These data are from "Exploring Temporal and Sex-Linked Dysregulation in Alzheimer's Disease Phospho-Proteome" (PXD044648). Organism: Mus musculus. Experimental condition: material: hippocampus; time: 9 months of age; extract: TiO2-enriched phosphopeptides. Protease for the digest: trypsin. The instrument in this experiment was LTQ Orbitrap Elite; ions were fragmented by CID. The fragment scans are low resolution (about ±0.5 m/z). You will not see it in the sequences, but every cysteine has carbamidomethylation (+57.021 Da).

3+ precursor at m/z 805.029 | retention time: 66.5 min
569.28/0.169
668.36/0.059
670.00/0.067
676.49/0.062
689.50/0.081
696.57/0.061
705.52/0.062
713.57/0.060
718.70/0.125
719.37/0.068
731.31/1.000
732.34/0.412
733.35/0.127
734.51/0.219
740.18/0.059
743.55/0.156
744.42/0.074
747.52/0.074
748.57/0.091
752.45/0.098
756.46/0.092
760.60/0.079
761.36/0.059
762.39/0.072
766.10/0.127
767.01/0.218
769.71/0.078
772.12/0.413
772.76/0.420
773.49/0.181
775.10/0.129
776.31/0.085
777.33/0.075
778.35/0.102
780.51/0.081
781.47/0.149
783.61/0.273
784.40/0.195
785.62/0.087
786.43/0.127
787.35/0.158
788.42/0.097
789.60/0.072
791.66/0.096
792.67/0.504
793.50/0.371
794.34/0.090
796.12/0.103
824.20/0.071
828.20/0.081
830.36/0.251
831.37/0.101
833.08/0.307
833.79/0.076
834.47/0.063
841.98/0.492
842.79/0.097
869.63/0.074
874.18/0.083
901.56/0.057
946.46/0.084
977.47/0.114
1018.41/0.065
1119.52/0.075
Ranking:
* VKAS[Phospho]PITNDGEDEFVPSDGLDK: 85%
Elemental formula: C100H158N25O42P; Theoretical neutral mass: 2412.0734 Da; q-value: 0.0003; Taxon: Mus musculus; Residues whose order the peaks leave open: V1-I6, T7-E13, P16-K22
Assigned peaks: 731.31 is y_7 | 830.36 is y_8 | 977.47 is y_9 | 869.63 is y_16^2 | 718.70 is b_13^2 | 841.98 is b_15^2 | 670.00 is b_13-98^2 | 743.55 is b_14-98^2 | 833.08 is b_15-18^2 | 792.67 is b_14^2 or b_15-98^2 | 772.76 is precursor-98^3 | 732.34 is y_7 iso1 | 831.37 is y_8 iso1